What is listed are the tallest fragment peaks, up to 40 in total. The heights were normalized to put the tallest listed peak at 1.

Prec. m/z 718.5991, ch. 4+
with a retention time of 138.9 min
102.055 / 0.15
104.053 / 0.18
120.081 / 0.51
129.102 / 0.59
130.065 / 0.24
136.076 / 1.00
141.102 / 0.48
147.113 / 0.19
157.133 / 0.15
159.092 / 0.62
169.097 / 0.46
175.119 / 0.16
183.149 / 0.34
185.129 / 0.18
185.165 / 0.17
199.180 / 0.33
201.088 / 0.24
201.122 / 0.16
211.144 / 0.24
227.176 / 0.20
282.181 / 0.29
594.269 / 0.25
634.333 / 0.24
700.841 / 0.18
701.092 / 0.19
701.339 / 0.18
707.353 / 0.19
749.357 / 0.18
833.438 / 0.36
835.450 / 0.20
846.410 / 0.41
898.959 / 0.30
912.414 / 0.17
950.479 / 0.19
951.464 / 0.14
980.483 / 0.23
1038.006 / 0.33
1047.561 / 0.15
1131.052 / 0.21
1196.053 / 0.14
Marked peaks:
102.055	imm. E
104.053	imm. M
129.102	y1-H2O+
136.076	imm. Y
141.102	a2+
147.113	y1+
157.133	LA-CO internal
159.092	imm. W
169.097	b2+
183.149	PL-CO internal
185.129	LA internal
199.180	LL-CO internal
201.088	AE internal
211.144	PL internal
227.176	LL internal
282.181	b3+
594.269	y4+
700.841	y22++++
701.092	y22++++ M+1
701.339	y22++++ M+2
707.353	y5+
833.438	y13++
835.450	y6+
898.959	y14++
912.414	b8+
950.479	y7+
980.483	y15++
1038.006	y16++
1131.052	y17++
Peptide: APLAEEWDYMTMKELLDKIC(cam)WTK, high
Modified residues: carbamidomethylation on C20
Theoretical neutral mass: 2870.3693 Da
Error: -0.7 ppm
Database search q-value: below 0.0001
Residues whose order the peaks leave open: A4-E6, T11-L16, C20-T22

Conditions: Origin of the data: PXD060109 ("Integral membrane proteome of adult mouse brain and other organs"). Biological source: Mus musculus. Sample conditions: genotype: wild type; material: intestine; extract: integral membrane fraction (carbonate-extracted); time: adult. For digestion, trypsin was used.